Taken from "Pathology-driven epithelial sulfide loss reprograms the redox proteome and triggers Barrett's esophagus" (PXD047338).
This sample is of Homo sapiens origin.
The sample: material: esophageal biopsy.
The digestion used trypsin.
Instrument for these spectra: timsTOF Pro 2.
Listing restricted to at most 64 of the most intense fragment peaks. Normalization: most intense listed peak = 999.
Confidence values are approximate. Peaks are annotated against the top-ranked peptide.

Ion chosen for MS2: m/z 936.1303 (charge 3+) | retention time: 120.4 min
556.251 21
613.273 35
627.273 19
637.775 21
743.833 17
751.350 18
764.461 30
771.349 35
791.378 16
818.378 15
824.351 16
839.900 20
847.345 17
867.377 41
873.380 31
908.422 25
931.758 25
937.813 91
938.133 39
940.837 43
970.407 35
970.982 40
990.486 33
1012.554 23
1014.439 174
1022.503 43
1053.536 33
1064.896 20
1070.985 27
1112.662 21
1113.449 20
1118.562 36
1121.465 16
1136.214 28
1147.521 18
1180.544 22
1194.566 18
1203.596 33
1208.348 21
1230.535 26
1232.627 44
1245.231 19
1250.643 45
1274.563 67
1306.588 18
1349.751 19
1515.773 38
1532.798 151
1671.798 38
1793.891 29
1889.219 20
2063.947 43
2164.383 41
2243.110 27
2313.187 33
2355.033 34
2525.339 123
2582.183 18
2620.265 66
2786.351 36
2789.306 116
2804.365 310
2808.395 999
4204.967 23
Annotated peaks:
mz,ion
867.377,b8
1014.439,b9
1022.503,y8
1118.562,y9-18
1232.627,y10-17
1274.563,b11
1515.773,y13-17
1532.798,y13
Possible identities: {"GQLTTDQVFPYPSVLNEEQTQFLK, carrying an aluminium ion in place of three protons (+23.958 Da) at an undetermined site": "40%"}
Observed mass: 2805.369 Da